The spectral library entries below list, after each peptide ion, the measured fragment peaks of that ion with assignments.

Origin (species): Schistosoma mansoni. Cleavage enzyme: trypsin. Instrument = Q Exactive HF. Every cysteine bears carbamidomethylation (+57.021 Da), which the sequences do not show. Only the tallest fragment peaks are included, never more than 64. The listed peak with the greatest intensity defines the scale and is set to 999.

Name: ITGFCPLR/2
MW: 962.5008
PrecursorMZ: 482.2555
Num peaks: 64
110.071 91
116.017 125
120.081 447 imm. F
129.102 209
130.086 87
133.043 121 imm. C(cam)
136.075 171
142.122 63
147.112 74
159.076 26
169.133 27
173.128 60
175.119 307 y1
187.144 102 a2
199.108 90
203.120 32
215.139 35 b2
227.102 89
230.129 70
231.114 30
251.150 27
271.177 62 y2-NH3
285.227 87
288.203 46 y2
298.139 70
303.364 28
309.227 35
342.706 42
385.255 67 y3
387.270 61
393.426 33
393.456 43
397.206 32
448.148 26
458.307 487
490.260 48
525.267 44
531.256 30
532.322 32
545.284 71 y4
548.282 210
567.254 41
569.341 86
582.335 210
587.350 428
600.277 97
640.412 46
646.334 119
663.290 52
670.315 26
673.274 27
684.402 999
691.287 124
707.339 26
734.327 42
744.317 32
749.375 606 y6
762.322 151
823.818 27
850.422 355 y7
860.420 31
923.261 41
1015.730 29
1017.983 34
Chance of being right: 0.99

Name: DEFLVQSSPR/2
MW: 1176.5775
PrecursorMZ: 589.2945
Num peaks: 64
84.044 97 imm. E-H2O
84.081 188
86.097 808 imm. L/I
87.055 40
94.125 35
99.746 41
101.071 72 imm. Q
102.055 66 imm. E
110.071 108
112.087 63 imm. R-NH3
115.086 49
120.081 812 imm. F
129.102 239
130.086 65
136.075 177
147.113 128
158.092 164 y1-NH3
173.092 59
173.128 126
175.119 517 y1
185.091 43 int. SP
200.184 41
215.113 127
215.139 96
216.097 46 int. QS
217.081 225 a2
226.120 40
232.140 54
233.164 119
243.134 43
245.076 564 b2
248.160 39
249.122 60
255.144 69 y2-NH3
269.124 44
274.315 36
286.175 36
303.365 39
344.093 40
359.202 63 y3
392.144 323 b3
393.394 39
402.318 78
402.347 75
402.382 90
429.580 37
434.991 40
446.236 221 y4
455.111 40
468.251 43
479.693 44
514.370 60
545.304 133
574.294 687 y5
579.278 46
668.406 85
673.362 999 y6
696.997 52
782.452 227
786.446 608 y7
819.272 59
866.885 57
930.512 64
933.512 349 y8
Chance of being right: 0.99

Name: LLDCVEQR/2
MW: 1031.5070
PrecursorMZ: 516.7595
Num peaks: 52
72.071 11
72.081 195 imm. V
80.785 41
80.788 30
84.045 11 imm. E-H2O
84.081 15
86.097 999 imm. L/I
101.071 25 imm. Q
110.071 29
129.102 24
131.118 15
133.043 15 imm. C(cam)
136.076 51
158.092 27 y1-NH3
175.119 138 y1
183.113 11
185.164 414
198.449 49
199.180 161 a2
213.159 138
227.175 29 b2
255.145 25
264.400 12
272.171 37
274.121 15
276.064 12 int. DC
284.123 16
290.145 17
303.177 68 y2
389.150 10 int. LDC
393.014 12
403.163 12
418.239 67
432.219 34 y3
531.282 19 y4
547.282 122
602.292 60
607.801 11
685.407 12
691.317 199 y5
707.312 275
729.388 10
732.337 11
788.333 14 y6-H2O
800.810 13
806.344 516 y6
818.367 62
819.370 239
820.395 565
829.357 16
919.450 118
932.448 19
Chance of being right: 0.99